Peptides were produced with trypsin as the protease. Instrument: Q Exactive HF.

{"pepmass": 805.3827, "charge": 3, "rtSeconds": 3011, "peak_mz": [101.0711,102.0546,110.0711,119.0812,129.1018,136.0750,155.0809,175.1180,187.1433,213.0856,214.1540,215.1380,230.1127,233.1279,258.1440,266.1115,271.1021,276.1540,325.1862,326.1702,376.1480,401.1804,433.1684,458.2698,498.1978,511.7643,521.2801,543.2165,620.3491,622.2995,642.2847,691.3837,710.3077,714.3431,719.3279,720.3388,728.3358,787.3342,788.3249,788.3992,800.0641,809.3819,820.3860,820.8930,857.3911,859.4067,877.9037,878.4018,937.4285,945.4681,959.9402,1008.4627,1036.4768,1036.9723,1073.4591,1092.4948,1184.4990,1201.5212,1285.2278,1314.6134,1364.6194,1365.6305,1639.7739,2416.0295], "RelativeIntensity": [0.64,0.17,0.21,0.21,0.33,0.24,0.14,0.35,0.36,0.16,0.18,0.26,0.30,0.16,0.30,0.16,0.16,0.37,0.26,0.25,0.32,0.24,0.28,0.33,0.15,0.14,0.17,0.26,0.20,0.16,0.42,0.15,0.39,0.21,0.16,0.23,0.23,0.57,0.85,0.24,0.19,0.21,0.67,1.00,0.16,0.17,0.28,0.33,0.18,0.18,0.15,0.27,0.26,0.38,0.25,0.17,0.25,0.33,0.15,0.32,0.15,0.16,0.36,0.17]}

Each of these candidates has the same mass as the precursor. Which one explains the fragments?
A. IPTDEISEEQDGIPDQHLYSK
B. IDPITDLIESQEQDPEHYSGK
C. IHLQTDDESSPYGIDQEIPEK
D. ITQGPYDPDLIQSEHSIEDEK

Choose D, ITQGPYDPDLIQSEHSIEDEK.

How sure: 99%
Peak identities: 820.8930 [y14^2 M+1]; 820.3860 [y14^2]; 101.0711 [immonium Q]; 1036.9723 [y18^2 M+1]; 276.1540 [y2]; 187.1433 [a2]; 1639.7739 [y14]; 878.4018 [y15^2 M+1]; 1201.5212 [y10]; 129.1018 [y1-18]; 1314.6134 [y11]; 376.1480 [int(PYD)]; 258.1440 [y2-18]; 433.1684 [int(GPYD)]; 877.9037 [y15^2]; 215.1380 [b2]; 325.1862 [b3-18]; 1036.4768 [y18^2]; 1184.4990 [y10-17]; 1073.4591 [y9]; 326.1702 [b3-17]; 136.0750 [immonium Y]; 720.3388 [y6]; 714.3431 [y12^2]; 110.0711 [immonium H]; 102.0546 [immonium E]; 857.3911 [y7]